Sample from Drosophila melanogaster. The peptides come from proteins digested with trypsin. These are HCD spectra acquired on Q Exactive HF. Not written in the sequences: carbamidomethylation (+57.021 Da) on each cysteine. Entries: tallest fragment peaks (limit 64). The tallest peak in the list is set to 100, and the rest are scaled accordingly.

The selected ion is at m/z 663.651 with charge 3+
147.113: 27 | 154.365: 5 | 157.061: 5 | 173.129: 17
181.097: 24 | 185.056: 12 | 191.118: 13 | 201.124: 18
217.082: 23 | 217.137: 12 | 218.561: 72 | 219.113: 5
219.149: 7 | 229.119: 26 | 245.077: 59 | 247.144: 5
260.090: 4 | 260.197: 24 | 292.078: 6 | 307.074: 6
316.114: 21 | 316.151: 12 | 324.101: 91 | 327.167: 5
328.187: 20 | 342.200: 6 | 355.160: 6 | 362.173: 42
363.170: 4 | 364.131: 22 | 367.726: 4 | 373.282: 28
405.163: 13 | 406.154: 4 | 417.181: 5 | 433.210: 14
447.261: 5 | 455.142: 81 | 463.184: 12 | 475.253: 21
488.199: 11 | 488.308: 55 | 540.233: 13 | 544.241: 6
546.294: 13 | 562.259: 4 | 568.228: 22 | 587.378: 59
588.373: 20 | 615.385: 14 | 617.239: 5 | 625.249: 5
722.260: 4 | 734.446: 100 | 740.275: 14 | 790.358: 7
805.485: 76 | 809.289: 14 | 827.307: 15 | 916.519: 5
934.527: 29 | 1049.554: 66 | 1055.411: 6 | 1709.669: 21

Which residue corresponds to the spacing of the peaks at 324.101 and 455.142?
Observed difference: 131.041. Matching residue: methionine (M). Residue mass: 131.040.

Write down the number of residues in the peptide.
17 amino acid residues.

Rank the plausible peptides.
YCMIGDSLDEAFVDLIK
How sure: almost certain, 99%

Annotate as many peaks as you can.
y_6 (734.446); b_2 (324.101); b_3 (455.142); y_7 (805.485); y_9 (1049.554); y_5 (587.378); int. DE (245.077); y_4 (488.308); int. FVD (362.173); y_8 (934.527); y_3 (373.282); y_1 (147.113); int. LD (229.119); y_2 (260.197); int. DE-CO (217.082); b_4 (568.228); int. FVDL (475.253); int. DEA (316.114); int. VDL (328.187); int. SL (201.124); int. SL-CO (173.129); b_7 (827.307); b_6 (740.275); int. AFVD (433.210); b_7-H2O (809.289); int. AF-CO (191.118); a_4 (540.233); int. CMI (405.163); int. DSL (316.151); int. DEAF (463.184); int. FV-CO (219.149); int. CM (292.078); b_9 (1055.411); int. DLI (342.200); b_5 (625.249); int. MIGD (417.181); y_8-H2O (916.519); int. AF (219.113); int. FV (247.144); y_6++ (367.726); int. GDS (260.090); b_6-H2O (722.260)

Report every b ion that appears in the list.
b2, b3, b4, b5, b6, b7 and b9.

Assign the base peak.
At m/z 734.446 the ion is y_6, which denotes the last 6 residues (FVDLIK), charge 1+.

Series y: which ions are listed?
y1, y2, y3, y4, y5, y6, y7, y8 and y9.